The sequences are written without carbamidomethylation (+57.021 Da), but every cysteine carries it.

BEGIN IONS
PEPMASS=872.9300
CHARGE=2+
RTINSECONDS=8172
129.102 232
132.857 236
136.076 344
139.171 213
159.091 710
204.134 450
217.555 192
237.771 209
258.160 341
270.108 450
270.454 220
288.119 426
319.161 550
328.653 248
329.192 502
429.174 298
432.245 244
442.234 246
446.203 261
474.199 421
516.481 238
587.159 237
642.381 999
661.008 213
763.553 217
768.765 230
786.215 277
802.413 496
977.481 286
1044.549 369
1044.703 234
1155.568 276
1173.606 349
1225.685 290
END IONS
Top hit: ASEWVQELCPLLDGK
Posterior probability: 99%
PTMs: only the fixed ones | Formula: C77H121N19O25S | Calculated mass: 1743.8502 Da | Mass error: -2.7 ppm | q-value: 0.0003 | Protein: Alanine--tRNA ligase (AARS, A0A671VHR4) | Position in protein: 924-938 | Species: Sparus aurata | Precursor neutral mass: 1743.845 Da | Stretches of unproven order: A1-E3, V5-Q6, E7-L8, P10-L11, G14-K15
Peaks accounted for: 204.134: y_2, 319.161: y_3, 432.245: y_4, 642.381: y_6, 802.413: y_7, 1044.549: y_9, 288.119: b_3, 474.199: b_4, 129.102: y_1-18, 1155.568: y_10-17, 270.108: b_3-18, 446.203: a_4, 159.091: W immonium

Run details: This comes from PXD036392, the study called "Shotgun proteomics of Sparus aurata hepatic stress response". The specimen is from Sparus aurata. The proteins underwent trypsin digestion. The instrument was Q Exactive.